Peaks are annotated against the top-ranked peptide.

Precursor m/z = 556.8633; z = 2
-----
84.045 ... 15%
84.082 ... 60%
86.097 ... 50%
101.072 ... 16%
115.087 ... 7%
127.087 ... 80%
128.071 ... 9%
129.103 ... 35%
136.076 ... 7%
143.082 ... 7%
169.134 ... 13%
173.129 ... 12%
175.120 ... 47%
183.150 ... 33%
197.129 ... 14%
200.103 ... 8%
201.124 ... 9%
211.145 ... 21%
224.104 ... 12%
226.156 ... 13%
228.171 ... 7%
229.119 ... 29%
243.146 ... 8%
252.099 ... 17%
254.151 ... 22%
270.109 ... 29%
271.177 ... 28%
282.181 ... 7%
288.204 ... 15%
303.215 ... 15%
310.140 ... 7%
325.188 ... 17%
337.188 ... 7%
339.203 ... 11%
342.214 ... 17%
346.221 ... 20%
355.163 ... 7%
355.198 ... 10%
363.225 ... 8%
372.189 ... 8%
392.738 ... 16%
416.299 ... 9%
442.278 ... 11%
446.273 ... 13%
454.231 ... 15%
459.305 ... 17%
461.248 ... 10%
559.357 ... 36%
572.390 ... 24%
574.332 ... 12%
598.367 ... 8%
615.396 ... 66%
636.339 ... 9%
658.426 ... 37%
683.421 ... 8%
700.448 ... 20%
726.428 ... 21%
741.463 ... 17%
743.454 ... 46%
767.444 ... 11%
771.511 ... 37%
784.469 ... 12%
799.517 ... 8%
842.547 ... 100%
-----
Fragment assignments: 86.097 -> immonium L/I, 175.120 -> y1, 254.151 -> b2-NH3, 271.177 -> b2, 325.188 -> b3-NH3, 342.214 -> b3, 446.273 -> y4, 559.357 -> y5, 658.426 -> y6, 771.511 -> y7, 842.547 -> y8
Shortlist:
- VK[Carbamyl]ALVLTAVR (confidence 75%)
- [Carbamyl]-VKALVLTAVR (confidence 15%)
Taxon: Methanococcus maripaludis
Measured neutral mass: 1111.712 Da

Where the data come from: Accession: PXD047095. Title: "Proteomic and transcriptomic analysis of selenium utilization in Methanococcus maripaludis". The sample analysed here came from Methanococcus maripaludis. Recorded for this sample: strain: JJ (DSM 2067); genome: CP026606; material: cells; medium: McSe medium. The protease here was trypsin. Acquisition: HCD on Q Exactive.